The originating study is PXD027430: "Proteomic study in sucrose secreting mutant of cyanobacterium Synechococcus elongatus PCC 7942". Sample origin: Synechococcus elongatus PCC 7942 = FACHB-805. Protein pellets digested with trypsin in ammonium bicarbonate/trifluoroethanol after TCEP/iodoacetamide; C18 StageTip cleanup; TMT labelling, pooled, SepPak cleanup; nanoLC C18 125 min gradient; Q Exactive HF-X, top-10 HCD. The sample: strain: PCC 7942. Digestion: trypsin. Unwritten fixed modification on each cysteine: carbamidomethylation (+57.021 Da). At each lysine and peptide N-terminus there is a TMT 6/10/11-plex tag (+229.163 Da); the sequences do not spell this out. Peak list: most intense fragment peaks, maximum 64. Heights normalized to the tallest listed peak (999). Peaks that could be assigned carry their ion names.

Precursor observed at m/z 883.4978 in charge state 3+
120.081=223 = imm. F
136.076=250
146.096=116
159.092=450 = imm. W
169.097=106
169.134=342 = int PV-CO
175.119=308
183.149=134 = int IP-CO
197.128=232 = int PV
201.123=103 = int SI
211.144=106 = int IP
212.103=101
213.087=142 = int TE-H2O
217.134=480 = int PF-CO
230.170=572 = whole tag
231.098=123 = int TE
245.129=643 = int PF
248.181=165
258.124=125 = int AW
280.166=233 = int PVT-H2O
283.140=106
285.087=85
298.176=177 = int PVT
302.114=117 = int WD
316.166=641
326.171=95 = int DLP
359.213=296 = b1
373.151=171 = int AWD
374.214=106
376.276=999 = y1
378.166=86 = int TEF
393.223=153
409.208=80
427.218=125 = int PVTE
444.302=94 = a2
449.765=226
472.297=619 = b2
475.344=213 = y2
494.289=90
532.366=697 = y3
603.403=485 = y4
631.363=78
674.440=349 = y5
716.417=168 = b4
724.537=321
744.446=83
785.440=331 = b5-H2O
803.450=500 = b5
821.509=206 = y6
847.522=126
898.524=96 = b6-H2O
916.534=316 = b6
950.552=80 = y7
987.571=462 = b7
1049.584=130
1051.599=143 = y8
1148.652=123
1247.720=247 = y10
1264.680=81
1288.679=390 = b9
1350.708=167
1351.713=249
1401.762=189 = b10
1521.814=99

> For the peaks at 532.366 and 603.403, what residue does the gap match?
Observed 71.037, residue mass 71.037, matched to alanine (A).

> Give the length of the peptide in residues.
20 amino acid residues.

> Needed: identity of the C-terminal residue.
K = lysine.

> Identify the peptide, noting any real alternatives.
  EIPFSIAWDLPVTEFAAGVK: 99%

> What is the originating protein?
Bile acid beta-glucosidase (Synpcc7942_0854, Q31PY5), residues 315 to 334; the same sequence is also encoded elsewhere (other genes: 1).

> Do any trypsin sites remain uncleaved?
Zero.